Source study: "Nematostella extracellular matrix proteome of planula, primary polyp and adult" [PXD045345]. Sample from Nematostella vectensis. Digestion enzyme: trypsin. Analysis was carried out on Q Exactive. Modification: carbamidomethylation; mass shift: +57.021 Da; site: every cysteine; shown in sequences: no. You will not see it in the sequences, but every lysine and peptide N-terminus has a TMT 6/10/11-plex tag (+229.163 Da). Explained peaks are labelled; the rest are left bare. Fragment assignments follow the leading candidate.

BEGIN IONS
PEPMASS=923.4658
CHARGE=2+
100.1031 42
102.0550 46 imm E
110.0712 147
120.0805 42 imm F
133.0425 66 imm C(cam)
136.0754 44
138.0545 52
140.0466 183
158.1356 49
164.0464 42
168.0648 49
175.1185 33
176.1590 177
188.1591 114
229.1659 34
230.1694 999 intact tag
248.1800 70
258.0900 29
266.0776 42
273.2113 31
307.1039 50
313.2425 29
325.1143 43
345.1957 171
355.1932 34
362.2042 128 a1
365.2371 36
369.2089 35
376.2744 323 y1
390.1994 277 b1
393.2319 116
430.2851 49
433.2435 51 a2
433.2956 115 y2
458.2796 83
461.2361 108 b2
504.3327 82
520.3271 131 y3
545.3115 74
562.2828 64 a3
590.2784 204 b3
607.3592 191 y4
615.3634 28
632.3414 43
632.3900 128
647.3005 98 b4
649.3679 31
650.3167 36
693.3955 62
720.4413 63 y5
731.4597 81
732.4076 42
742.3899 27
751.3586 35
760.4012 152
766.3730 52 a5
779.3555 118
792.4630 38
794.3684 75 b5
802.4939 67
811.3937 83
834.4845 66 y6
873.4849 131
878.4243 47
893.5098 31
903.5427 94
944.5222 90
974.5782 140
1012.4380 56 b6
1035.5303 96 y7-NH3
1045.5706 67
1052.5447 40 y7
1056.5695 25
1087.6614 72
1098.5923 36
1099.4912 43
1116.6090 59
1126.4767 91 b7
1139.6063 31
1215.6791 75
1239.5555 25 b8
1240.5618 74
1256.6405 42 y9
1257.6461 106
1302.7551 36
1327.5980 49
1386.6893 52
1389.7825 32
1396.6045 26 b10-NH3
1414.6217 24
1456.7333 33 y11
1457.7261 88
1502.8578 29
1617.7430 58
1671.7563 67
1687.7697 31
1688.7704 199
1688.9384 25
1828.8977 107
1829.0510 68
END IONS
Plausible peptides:
1) CAEGFW[Dioxidation]NLSSGK (prob. 90%)
Mods: dioxidation on W6
Chemical formula: C75[13C]8H126N18[15N]2O25S
Theoretical neutral mass: 1844.9133 Da
Matched intensity: 42%
Backbone bonds with an ion: 11 of 11
Organism: Nematostella vectensis
Precursor neutral mass: 1844.917 Da
Order not shown by the fragments: none